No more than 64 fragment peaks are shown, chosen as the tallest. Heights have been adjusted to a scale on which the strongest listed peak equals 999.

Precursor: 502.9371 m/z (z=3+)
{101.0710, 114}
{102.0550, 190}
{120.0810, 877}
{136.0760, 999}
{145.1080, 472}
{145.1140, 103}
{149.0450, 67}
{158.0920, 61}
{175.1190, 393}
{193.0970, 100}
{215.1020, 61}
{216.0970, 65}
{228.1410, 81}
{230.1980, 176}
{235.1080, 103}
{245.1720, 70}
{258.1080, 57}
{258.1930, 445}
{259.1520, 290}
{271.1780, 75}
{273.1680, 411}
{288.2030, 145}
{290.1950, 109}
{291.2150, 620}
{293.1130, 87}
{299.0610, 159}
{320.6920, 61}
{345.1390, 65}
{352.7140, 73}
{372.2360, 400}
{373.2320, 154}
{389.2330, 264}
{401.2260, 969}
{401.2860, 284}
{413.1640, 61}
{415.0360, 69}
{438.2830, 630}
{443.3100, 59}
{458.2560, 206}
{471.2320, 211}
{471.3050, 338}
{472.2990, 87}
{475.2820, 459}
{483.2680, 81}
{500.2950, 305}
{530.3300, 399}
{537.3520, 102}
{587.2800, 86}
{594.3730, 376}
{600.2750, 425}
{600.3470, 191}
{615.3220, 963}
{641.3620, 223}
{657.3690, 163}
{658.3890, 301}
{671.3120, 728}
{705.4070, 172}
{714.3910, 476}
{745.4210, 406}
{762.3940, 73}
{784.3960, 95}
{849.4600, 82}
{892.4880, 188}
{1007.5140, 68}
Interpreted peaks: y_1 +R = 175.1190, y_2 +I = 288.2030, y_3 +L = 401.2860, y_4 +E = 530.3300, y_5 +Q = 658.3890, y_6 +S = 745.4210, y_7 +F = 892.4880, y_8 +D = 1007.5140, b_2 +(+144.10)-GA = 273.1680, b_3 +Q = 401.2260, b_4 +V = 500.2950, b_5 +D = 615.3220, b_6 +F = 762.3940, y_1-17 = 158.0920, y_2-17 = 271.1780, y_5-17 = 641.3620, y_5-18^2+ = 320.6920, b_4-17 = 483.2680, a_2 = 245.1720, a_3 = 373.2320, a_4 = 472.2990, int. SQE = 345.1390, imm(Q) = 101.0710, imm(E) = 102.0550, imm(F) = 120.0810, cleaved tag = 145.1080
Likeliest peptide: (+144.10)-GAQVDFSQELIR
Match confidence: secure
Could also be: none
Molecular formula: C63[13C]3H107N18[15N]O21 | Mass error: -4.3 ppm | Bond coverage: 10 of 11 | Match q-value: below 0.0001 | Organism: Mus musculus | Observed mass: 1505.789 Da | Residues the ladder does not order: G1-A2

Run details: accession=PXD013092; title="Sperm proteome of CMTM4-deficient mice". The material is from Mus musculus. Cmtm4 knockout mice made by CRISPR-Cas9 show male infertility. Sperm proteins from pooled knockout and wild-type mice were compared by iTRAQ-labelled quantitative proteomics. The protease here was trypsin. Data were collected on Q Exactive.